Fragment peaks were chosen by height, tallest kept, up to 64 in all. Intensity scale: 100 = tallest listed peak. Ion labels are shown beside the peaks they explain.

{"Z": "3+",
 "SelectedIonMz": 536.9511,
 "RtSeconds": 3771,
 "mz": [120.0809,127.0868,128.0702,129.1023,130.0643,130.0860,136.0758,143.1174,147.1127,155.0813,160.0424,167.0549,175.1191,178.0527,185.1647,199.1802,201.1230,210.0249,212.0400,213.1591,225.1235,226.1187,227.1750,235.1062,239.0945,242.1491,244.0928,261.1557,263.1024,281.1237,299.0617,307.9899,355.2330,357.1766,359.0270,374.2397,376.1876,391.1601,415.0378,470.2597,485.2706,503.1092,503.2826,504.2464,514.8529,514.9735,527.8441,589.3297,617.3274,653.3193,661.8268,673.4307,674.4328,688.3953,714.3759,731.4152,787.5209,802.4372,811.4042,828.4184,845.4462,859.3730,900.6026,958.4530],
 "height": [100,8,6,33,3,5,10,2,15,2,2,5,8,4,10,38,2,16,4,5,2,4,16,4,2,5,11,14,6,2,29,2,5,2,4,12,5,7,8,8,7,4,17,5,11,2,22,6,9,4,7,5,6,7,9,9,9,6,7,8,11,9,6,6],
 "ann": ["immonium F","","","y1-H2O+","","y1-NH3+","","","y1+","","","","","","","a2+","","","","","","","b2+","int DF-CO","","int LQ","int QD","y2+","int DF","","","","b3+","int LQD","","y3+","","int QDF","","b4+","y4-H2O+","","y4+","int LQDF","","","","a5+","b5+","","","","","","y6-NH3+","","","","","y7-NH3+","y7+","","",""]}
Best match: LLQDFFNGK[Carbamyl]ELNK
Match probability: 90%
PTMs: carbamylation on K9 | Elemental formula: C73H113N19O22 | Precursor mass error: +0.4 ppm | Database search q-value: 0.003 | Order taken from the database: N7-K9

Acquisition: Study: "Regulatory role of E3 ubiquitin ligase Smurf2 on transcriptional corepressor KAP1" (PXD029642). The specimen is from Homo sapiens. Recorded for this sample: strain: HEK293T; material: cells; genotype: FLAG-KAP1 overexpression. Enzyme used for proteolysis: trypsin. Fragmentation: HCD; instrument: Q Exactive.